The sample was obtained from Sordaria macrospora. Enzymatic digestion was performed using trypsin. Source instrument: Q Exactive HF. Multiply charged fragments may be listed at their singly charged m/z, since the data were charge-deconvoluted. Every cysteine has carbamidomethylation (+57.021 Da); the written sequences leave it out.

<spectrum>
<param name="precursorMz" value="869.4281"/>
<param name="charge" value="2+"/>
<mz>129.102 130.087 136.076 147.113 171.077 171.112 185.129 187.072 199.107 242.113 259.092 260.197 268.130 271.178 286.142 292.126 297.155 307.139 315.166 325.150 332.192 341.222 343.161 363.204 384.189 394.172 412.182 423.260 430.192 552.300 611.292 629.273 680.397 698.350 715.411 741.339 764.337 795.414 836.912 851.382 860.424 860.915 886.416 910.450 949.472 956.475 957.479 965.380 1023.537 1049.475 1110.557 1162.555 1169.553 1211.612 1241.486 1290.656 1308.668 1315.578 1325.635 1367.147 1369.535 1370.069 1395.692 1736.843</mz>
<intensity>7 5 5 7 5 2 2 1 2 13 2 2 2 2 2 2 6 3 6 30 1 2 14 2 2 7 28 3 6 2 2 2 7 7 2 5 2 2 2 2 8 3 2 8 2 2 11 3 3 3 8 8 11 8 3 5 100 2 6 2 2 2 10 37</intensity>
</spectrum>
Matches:
1. (fo)-VNTSPTSIDDKEYLK, very likely, 85%
Chemical formula: C75H120N18O29
Monoisotopic mass: 1736.8469 Da
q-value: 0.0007
Protein match: Uncharacterized protein (SMACR_00711, A0A8S8ZSX0)
Protein positions: 66-80
Observed mass: 1736.842 Da
Peak annotations: 147.113 is y1; 260.197 is y2; 423.260 is y3; 552.300 is y4; 680.397 is y5; 795.414 is y6; 910.450 is y7; 1023.537 is y8; 1110.557 is y9; 1211.612 is y10; 1308.668 is y11; 1395.692 is y12; 698.350 is y12++; 242.113 is b2; 343.161 is b3; 430.192 is b4; 129.102 is y1-H2O; 130.087 is y1-NH3; 1290.656 is y11-H2O; 325.150 is b3-H2O; 412.182 is b4-H2O; 315.166 is a3; 860.424 is precursor-H2O++; 860.915 is precursor-NH3++; 171.112 is internal-PT-CO; 199.107 is internal-PT; 268.130 is internal-TSP-H2O; 286.142 is internal-TSP; 629.273 is internal-PTSIDD; 136.076 is Y immonium